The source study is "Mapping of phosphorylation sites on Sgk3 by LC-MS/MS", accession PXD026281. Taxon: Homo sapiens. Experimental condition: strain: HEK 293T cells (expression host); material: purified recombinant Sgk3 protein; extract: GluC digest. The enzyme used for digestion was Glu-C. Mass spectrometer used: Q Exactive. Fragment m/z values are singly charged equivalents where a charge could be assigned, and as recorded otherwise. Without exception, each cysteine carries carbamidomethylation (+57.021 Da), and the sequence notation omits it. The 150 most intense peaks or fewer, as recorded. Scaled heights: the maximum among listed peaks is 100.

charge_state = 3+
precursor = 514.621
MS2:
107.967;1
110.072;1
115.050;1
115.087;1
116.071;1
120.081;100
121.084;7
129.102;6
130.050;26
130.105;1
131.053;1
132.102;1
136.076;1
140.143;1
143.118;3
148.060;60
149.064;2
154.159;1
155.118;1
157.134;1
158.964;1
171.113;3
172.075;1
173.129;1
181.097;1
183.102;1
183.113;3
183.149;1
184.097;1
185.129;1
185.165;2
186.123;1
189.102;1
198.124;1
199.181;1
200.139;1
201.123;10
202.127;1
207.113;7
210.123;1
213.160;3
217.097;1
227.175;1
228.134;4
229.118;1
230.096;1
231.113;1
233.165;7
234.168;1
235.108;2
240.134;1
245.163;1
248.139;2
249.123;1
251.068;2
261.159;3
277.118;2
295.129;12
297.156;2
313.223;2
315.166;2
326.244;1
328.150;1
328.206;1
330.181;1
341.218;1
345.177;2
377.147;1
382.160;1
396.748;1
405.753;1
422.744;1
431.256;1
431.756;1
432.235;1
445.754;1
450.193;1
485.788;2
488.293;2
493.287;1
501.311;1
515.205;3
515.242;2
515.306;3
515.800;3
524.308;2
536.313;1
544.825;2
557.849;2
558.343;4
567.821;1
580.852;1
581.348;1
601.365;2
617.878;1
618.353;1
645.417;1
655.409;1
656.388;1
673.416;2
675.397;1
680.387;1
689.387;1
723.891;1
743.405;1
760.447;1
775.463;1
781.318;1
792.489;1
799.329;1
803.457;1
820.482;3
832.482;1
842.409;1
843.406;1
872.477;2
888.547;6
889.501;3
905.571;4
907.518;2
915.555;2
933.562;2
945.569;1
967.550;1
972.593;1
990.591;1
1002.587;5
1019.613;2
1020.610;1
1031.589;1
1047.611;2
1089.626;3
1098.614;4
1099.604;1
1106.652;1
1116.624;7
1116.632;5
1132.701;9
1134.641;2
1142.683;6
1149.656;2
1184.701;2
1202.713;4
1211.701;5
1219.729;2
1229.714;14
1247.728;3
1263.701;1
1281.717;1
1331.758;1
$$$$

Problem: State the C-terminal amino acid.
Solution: E (glutamate).

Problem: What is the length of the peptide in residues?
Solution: Residue count: 13.

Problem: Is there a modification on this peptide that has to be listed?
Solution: Modifications to report: none.

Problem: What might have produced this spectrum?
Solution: QFRKLFIGGLSFE
Probability correct: 99%

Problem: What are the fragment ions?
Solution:
115.050: GG internal
120.081: immonium F
121.084: immonium F 13C
130.050: y1-H2O
131.053: y1-H2O 13C
143.118: IG-CO internal
148.060: y1
149.064: y1 13C
171.113: IG internal
173.129: LS-CO internal
183.113: LS-H2O internal
201.123: LS internal
202.127: LS internal 13C
207.113: SF-CO internal
217.097: SF-H2O internal
228.134: IGG internal
233.165: LF-CO internal
234.168: LF-CO internal 13C
235.108: SF internal
248.139: a2
261.159: LF internal
277.118: y2-H2O
295.129: y2
315.166: GGLS internal
328.206: b5-H2O(2+)
341.218: IGGL internal
382.160: y3
432.235: b3
524.308: b9(2+)
580.852: b10(2+)
645.417: a5
655.409: b5-H2O
656.388: b5-NH3
673.416: b5
689.387: b12-NH3(2+)
792.489: a6
803.457: b6-NH3
820.482: b6
905.571: a7
915.555: b7-H2O
933.562: b7
990.591: b8
1019.613: a9
1020.610: a9 13C
1047.611: b9
1142.683: b10-H2O
1219.729: a11
1229.714: b11-H2O
1247.728: b11

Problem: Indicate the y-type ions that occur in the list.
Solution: y1, y2 and y3.